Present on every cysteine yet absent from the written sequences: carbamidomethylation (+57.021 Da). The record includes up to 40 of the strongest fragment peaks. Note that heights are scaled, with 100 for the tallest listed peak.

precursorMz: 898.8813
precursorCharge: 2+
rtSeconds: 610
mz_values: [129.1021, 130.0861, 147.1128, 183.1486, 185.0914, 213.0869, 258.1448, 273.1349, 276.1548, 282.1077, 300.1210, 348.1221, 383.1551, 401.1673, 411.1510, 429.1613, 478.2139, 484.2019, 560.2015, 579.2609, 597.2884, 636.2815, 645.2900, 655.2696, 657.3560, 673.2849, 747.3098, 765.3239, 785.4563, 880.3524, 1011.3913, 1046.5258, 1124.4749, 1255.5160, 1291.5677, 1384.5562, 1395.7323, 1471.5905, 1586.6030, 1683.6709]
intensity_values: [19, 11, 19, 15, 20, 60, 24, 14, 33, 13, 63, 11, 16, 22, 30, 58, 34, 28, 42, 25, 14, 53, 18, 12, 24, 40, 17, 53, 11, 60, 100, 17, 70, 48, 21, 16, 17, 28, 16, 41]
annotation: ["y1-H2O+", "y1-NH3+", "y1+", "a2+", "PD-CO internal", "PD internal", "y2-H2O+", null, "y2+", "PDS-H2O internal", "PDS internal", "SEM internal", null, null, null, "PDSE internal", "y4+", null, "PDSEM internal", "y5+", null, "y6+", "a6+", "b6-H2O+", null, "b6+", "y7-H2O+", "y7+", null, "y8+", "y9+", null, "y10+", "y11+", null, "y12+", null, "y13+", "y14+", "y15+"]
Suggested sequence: IPDSEMLMDEGTSDEK - 99%
Molecular formula: C72H117N17O32S2; Monoisotopic mass: 1795.7492 Da; Intensity explained: 83%

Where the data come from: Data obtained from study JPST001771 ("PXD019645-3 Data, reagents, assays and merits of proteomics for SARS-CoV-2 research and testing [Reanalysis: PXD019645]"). The study provides deep proteomes of cell line models used in SARS-CoV-2 research (Calu-3, Caco-2, ACE2-transfected A549, Vero E6) and follows proteome changes upon SARS-CoV-2 infection of Vero E6 cells. It also builds spectral libraries for DIA and PRM assays of viral proteins. Digestion: trypsin. These spectra were measured on Orbitrap Fusion Lumos.